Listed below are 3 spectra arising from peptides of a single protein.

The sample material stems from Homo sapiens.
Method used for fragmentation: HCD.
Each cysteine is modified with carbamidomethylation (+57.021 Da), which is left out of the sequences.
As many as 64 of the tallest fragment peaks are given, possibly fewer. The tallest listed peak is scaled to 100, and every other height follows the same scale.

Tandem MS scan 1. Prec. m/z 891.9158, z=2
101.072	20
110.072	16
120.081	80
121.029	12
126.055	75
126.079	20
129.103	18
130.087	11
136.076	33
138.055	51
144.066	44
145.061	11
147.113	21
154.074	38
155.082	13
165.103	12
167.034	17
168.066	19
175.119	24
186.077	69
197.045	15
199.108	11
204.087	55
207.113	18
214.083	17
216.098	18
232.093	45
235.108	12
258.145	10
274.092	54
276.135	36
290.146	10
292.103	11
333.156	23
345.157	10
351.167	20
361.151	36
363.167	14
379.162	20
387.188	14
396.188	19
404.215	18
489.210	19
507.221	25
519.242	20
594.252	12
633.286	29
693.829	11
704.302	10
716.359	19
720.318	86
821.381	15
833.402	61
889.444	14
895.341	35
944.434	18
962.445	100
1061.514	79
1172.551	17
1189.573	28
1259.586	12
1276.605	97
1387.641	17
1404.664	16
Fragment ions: 101.07 -> immonium Q, 120.08 -> immonium F, 129.10 -> y1-H2O, 130.09 -> y1-NH3, 145.06 -> b2, 147.11 -> y1, 207.11 -> int. SF-CO, 214.08 -> b3-H2O, 216.10 -> int. QS, 232.09 -> b3, 235.11 -> int. SF, 258.15 -> y2-H2O, 276.14 -> int. FQ, 345.16 -> int. SFQ-H2O, 351.17 -> a4, 361.15 -> b4-H2O, 363.17 -> int. SFQ, 379.16 -> b4, 387.19 -> y3-NH3, 404.22 -> y3, 489.21 -> b5-H2O, 507.22 -> b5, 519.24 -> y4, 594.25 -> b6, 633.29 -> y5, 693.83 -> y12-H2O++, 704.30 -> b7-H2O, 720.32 -> y6, 821.38 -> b8, 833.40 -> y7, 944.43 -> y8-H2O, 962.45 -> y8, 1061.51 -> y9, 1172.55 -> y10-NH3, 1189.57 -> y10, 1259.59 -> y11-NH3, 1276.61 -> y11, 1387.64 -> y12-NH3, 1404.66 -> y12
Proposed peptide: SGSFQSQVELSNDQEK
Probability: 99%

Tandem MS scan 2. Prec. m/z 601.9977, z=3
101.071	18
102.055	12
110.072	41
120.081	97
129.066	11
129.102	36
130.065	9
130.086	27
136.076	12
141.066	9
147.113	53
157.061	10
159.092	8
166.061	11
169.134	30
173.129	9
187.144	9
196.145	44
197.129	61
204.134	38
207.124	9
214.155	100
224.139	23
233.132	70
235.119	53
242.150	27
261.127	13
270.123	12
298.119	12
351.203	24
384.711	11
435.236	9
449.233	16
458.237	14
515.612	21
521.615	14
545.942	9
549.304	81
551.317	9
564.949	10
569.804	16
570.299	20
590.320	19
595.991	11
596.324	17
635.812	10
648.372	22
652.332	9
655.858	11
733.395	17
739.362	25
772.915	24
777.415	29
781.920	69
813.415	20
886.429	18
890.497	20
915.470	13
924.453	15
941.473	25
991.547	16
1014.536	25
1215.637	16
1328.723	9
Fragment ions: 101.07 -> a1, 102.06 -> immonium E, 110.07 -> immonium H, 120.08 -> immonium F, 129.10 -> y1-H2O, 130.09 -> y1-NH3, 147.11 -> y1, 169.13 -> int. VP-CO, 197.13 -> int. VP, 204.13 -> y2, 207.12 -> int. PH-CO, 214.16 -> a2, 224.14 -> b2-H2O, 235.12 -> int. PH, 242.15 -> b2, 351.20 -> y3, 435.24 -> int. PHIS, 449.23 -> b8-NH3++, 521.62 -> y14+++, 549.30 -> y5, 569.80 -> b10-H2O++, 570.30 -> b10-NH3++, 595.99 -> parent-H2O+++, 596.32 -> parent-NH3+++, 648.37 -> y6, 655.86 -> y12-H2O++, 733.40 -> y13++, 772.92 -> y14-H2O++, 777.42 -> y7, 781.92 -> y14++, 890.50 -> y8, 991.55 -> y9, 1215.64 -> y11, 1328.72 -> y12
Proposed peptide: QLPHISHTIEVPTFGK
Probability: 99%

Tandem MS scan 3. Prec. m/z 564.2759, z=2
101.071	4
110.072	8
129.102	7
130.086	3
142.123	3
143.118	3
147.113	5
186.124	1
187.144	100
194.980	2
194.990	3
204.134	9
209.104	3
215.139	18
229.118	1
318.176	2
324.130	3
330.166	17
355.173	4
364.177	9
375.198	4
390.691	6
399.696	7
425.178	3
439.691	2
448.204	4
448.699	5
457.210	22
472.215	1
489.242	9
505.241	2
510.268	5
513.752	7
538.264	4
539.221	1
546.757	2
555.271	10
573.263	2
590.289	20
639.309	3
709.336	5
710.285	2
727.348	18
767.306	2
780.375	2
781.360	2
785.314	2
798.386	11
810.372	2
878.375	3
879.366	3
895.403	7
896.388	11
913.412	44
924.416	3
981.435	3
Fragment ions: 110.07 -> immonium H, 129.10 -> y1-H2O, 130.09 -> y1-NH3, 147.11 -> y1, 186.12 -> y2-H2O, 187.14 -> a2, 204.13 -> y2, 209.10 -> int. AH, 215.14 -> b2, 229.12 -> int. ID, 318.18 -> y3, 324.13 -> int. DAH, 330.17 -> b3, 355.17 -> y7-H2O++, 364.18 -> y7++, 375.20 -> y4, 390.69 -> y8-H2O++, 399.70 -> y8++, 425.18 -> int. DAHT, 448.20 -> y9-H2O++, 448.70 -> y9-NH3++, 457.21 -> y9++, 472.22 -> y5-NH3, 489.24 -> y5, 505.24 -> y10-NH3++, 510.27 -> a5, 513.75 -> y10++, 538.26 -> b5, 555.27 -> parent-H2O++, 573.26 -> y6-NH3, 590.29 -> y6, 639.31 -> b6, 709.34 -> y7-H2O, 727.35 -> y7, 780.38 -> y8-H2O, 781.36 -> y8-NH3, 798.39 -> y8, 810.37 -> b8, 895.40 -> y9-H2O, 896.39 -> y9-NH3, 913.41 -> y9, 924.42 -> b9, 981.44 -> b10
Proposed peptide: TIDAHTNGNGK
Probability: 99%

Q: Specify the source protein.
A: Apolipoprotein B-100 (APOB, P04114).